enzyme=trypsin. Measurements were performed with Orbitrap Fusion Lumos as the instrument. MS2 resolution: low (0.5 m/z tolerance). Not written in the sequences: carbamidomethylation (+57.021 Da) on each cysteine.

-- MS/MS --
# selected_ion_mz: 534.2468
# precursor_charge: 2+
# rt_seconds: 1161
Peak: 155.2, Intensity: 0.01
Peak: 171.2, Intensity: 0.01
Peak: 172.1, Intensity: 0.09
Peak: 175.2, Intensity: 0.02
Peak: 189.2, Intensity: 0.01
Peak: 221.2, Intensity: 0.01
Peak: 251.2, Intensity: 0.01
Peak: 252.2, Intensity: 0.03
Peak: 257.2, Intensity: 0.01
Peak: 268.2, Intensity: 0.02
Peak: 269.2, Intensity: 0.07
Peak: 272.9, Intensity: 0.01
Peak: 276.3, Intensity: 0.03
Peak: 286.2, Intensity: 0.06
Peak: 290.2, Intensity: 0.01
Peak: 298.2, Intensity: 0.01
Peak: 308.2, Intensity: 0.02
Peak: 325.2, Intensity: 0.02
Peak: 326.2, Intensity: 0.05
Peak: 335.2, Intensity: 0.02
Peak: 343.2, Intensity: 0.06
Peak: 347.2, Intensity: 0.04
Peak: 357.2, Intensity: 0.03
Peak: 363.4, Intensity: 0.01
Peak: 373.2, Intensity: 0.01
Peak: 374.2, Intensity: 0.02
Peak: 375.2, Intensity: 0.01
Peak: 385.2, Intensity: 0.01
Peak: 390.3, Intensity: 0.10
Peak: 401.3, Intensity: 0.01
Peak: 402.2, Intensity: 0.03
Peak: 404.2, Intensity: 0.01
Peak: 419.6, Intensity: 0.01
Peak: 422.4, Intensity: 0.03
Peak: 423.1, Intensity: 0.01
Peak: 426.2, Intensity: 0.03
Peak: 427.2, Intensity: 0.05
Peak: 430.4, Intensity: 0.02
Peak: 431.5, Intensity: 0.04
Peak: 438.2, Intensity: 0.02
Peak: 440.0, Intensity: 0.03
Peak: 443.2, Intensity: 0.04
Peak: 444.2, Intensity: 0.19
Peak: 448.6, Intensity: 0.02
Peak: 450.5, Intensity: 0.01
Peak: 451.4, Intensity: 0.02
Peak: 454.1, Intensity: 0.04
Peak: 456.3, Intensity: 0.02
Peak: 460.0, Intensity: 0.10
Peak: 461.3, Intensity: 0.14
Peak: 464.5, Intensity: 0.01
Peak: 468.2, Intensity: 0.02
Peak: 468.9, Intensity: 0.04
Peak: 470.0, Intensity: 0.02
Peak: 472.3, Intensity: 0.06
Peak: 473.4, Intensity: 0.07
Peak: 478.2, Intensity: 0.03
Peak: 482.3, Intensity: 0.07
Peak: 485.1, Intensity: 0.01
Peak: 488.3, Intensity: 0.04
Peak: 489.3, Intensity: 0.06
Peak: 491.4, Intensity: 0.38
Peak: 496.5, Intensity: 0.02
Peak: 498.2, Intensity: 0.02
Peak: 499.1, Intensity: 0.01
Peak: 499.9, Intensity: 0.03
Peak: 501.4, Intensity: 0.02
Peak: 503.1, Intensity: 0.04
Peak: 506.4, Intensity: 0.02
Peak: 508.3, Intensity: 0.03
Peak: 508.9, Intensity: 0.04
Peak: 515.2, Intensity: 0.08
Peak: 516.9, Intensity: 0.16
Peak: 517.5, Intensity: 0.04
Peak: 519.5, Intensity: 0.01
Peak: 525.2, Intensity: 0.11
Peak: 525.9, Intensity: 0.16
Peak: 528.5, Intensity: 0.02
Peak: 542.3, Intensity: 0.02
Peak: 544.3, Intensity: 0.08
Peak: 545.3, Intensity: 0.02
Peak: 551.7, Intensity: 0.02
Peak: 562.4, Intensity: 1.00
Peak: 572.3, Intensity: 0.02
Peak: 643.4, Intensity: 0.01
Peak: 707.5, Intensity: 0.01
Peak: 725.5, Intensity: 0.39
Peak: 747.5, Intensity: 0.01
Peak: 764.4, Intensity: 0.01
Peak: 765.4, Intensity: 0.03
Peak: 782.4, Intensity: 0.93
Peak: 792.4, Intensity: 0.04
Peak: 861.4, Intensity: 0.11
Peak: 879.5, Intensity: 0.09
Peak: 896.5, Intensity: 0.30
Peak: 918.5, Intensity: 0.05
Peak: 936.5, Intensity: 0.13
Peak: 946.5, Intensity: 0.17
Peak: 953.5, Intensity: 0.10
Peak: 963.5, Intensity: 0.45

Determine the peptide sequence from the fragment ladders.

The neutral mass of the precursor (m/z 534.2468, 2+) is 1066.479 Da.

The y series is read from the C-terminus and starts from water plus a proton (19.018):
y2 276.3: +257.3 = maybe A + W, or C(+57.02) + P, or E + K/Q, or R + T; order not shown
y3 390.3: +114.0 = N
y4 491.4: +101.1 = T
y5 562.4: +71.0 = A
y6 725.5: +163.1 = Y
y7 782.4: +56.9 = G
y8 896.5: +114.1 = N
y9 953.5: +57.0 = G
Interval from the last y ion to the full peptide (MH+): 114.0 = N

b ions: N-terminus first, starting mass one proton (1.007):
b2 172.1: +171.1 = maybe G + N; order not shown
b3 286.2: +114.1 = N
b4 343.2: +57.0 = G
b5 506.4: +163.2 = Y
b? 792.4: +286.0 = a stretch that the mass alone does not identify
The gap from the last b ion to the whole peptide (MH+, less water) is 257.1, which corresponds to maybe A + W, or C(+57.02) + P, or E + K/Q, or R + T; order not shown

Putting the steps together: NGNGYATN<gap 257.3>. This is not a full sequence.

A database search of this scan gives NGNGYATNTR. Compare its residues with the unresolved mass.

257.3 Da is TR, whose residues add up to 257.149.
Peptide mass: 1066.479 Da (calculated).

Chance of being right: 99%
What each peak is: 172.1: b2, 268.2: b3-H2O, 269.2: b3-NH3, 276.3: y2, 286.2: b3, 325.2: b4-H2O, 326.2: b4-NH3, 343.2: b4, 390.3: y3, 473.4: y4-H2O, 488.3: b5-H2O, 489.3: b5-NH3, 491.4: y4, 506.4: b5, 525.2: prec-H2O^2, 544.3: y5-H2O, 545.3: y5-H2O+i, 562.4: y5, 725.5: y6, 765.4: y7-NH3, 782.4: y7, 792.4: b8, 879.5: y8-NH3, 896.5: y8, 936.5: y9-NH3, 953.5: y9